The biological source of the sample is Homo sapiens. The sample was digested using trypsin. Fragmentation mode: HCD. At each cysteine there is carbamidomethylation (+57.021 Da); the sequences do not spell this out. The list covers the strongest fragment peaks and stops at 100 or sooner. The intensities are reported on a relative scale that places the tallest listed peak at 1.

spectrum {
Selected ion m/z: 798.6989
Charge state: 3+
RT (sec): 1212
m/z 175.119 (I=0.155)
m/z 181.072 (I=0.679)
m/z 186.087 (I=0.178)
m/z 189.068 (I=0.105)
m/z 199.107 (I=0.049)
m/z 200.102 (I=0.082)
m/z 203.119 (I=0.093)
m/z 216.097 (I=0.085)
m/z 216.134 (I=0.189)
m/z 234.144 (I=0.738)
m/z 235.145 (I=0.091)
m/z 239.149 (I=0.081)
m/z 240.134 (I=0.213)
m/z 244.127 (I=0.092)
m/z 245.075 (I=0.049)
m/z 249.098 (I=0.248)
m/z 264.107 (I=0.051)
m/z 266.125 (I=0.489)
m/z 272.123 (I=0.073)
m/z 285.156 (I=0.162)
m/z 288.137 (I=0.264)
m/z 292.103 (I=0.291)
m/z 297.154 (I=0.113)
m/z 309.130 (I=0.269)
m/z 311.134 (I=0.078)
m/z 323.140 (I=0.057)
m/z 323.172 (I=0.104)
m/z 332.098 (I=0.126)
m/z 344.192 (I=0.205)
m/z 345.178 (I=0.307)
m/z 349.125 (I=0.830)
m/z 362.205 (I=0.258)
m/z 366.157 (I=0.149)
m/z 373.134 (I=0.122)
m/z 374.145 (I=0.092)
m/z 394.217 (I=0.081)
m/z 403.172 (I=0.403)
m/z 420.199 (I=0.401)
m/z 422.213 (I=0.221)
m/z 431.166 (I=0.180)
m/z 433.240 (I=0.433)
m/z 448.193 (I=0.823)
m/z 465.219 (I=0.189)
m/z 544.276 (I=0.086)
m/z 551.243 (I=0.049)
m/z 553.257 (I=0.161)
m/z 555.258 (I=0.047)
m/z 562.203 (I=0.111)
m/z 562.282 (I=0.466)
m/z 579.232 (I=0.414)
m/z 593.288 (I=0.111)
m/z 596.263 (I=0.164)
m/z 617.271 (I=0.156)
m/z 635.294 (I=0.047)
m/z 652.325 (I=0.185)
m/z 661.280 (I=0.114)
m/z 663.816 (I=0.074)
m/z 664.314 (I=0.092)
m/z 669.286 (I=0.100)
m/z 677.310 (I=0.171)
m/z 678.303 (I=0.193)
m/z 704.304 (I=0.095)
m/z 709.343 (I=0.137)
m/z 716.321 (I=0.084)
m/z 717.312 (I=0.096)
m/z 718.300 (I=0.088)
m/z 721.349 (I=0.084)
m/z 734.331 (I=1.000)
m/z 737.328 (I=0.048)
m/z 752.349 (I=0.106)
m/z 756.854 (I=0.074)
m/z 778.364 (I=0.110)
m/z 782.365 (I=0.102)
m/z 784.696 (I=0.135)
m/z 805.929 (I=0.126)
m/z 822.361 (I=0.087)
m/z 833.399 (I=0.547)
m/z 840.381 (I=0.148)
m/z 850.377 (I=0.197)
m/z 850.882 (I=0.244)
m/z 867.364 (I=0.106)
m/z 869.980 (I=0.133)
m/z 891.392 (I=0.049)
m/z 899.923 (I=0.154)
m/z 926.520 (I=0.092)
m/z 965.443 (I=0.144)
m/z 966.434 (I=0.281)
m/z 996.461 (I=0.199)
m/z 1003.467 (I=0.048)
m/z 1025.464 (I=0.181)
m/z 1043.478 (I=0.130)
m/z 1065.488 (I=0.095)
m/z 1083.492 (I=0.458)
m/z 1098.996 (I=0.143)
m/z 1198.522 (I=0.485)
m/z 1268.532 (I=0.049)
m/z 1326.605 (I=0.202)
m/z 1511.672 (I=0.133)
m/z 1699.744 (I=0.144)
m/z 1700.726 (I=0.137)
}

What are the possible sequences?
(carb)-HQGVMVGMGQKDSYVGDEAQSK
How sure: very strong, 99%

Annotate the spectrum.
y2 (234.144); y3 (362.205); y4 (433.240); y5 (562.282); y6 (677.310); y7 (734.331); y8 (833.399); y9 (996.461); y10 (1083.492); y11 (1198.522); y12 (1326.605); y12^2 (663.816); y16 (1699.744); y16^2 (850.377); y17^2 (899.923); y18^2 (965.443); y20^2 (1043.478); b1 (181.072); b2 (309.130); b4 (465.219); b5 (596.263); b7 (752.349); y2-H2O (216.134); y3-H2O (344.192); y3-NH3 (345.178); y5-H2O (544.276); y7-H2O (716.321); y7-NH3 (717.312); y10-H2O (1065.488); y17-NH3^2 (891.392); y21-NH3^2 (1098.996); b2-NH3 (292.103); b3-NH3 (349.125); b4-NH3 (448.193); b5-NH3 (579.232); b6-NH3 (678.303); b15-NH3^2 (822.361); b16-NH3^2 (850.882); int QG (186.087); int GM (189.068); int AQ (200.102); int QS (216.097); int KD (244.127); int DE (245.075); int VGD (272.123); int QGV (285.156); int GVM (288.137); int GDEA (373.134); int GMGQ (374.145); y2 M+1 (235.145); y12^2 M+1 (664.314)

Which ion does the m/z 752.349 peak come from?
Assignment for m/z 752.349: b7, i.e. the first 7 residues (HQGVMVG), charge 1+.

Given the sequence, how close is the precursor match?
With a calculated m/z of 798.6986, the error comes to +0.4 ppm.

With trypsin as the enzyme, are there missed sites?
The missed-cleavage count is 1, with no cut after K11.

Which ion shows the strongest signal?
What appears at m/z 734.331 is y7, namely the last 7 residues (GDEAQSK), charge 1+.